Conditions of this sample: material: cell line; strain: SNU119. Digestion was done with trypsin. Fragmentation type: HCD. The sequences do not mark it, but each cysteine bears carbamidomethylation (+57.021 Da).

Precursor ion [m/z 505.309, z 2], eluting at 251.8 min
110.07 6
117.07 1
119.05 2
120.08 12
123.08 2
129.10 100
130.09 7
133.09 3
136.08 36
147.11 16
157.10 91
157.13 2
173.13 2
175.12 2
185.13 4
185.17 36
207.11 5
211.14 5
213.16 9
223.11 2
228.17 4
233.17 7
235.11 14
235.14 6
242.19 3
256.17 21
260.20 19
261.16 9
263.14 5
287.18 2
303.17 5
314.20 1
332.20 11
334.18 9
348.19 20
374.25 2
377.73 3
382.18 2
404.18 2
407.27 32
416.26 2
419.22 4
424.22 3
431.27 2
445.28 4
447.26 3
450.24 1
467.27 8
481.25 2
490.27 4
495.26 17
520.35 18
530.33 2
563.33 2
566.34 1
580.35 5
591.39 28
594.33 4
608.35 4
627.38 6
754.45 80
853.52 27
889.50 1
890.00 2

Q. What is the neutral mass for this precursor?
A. 1008.603 Da, the result of (m/z minus 1.00728) times 2.

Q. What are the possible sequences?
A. (carb)-LVYAIFLK
Chance of being right: 0.99

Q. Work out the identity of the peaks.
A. 129.10 a1; 157.10 b1; 754.45 y6; 136.08 Y immonium; 407.27 y3; 591.39 y5; 853.52 y7; 256.17 b2; 348.19 int(YAI); 260.20 y2; 520.35 y4; 495.26 int(YAIF); 147.11 y1; 235.11 int(YA); 120.08 F immonium; 332.20 int(AIF); 334.18 int(VYA); 261.16 int(IF); 233.17 int(IF-CO); 130.09 y1-NH3; 235.14 int(VY-CO); 207.11 int(YA-CO); 263.14 int(VY); 490.27 b4; 185.13 int(AI); 228.17 a2; 445.28 int(AIFL); 447.26 int(VYAI); 242.19 y2-H2O; 377.73 y6²⁺; 157.13 int(AI-CO); 374.25 int(IFL)

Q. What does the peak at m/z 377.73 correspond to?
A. The signal at m/z 377.73 is annotated y6²⁺: the last 6 residues (YAIFLK), charge 2+.

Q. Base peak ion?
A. m/z 129.10, ion a1, the first residue (L), charge 1+, minus CO.

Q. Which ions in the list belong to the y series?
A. y1, y2, y3, y4, y5, y6 and y7.